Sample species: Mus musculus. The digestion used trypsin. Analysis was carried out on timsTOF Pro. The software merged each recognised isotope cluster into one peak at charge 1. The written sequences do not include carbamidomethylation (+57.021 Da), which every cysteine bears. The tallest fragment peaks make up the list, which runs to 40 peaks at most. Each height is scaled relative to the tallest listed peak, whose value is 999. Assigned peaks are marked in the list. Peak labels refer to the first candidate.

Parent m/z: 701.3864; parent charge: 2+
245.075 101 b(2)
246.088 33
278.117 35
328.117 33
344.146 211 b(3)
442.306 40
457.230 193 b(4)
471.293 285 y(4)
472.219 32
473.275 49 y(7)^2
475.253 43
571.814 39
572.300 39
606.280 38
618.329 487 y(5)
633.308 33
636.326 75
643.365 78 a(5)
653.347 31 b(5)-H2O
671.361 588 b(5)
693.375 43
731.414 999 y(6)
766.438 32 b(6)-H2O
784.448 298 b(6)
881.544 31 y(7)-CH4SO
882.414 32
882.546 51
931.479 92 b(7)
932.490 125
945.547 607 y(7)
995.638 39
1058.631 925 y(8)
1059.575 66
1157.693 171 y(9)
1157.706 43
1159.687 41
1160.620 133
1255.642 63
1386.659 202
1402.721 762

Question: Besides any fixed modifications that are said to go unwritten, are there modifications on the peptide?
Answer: Yes, this peptide has hydroxyisobutyrylation on K5 and oxidation on M7.

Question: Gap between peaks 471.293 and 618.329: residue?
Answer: A gap of 147.036 fits methionine (M) with oxidation, residue mass 147.035.

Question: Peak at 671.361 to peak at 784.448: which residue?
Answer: Measured gap 113.087 versus residue mass 113.084: a match to leucine or isoleucine (L/I).

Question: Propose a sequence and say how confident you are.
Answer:
* DEVLK[+86.0368]IM[+15.9949]PVQK [90%]

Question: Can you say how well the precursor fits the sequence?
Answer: Error in ppm: -0.2 (calculated m/z 701.3865).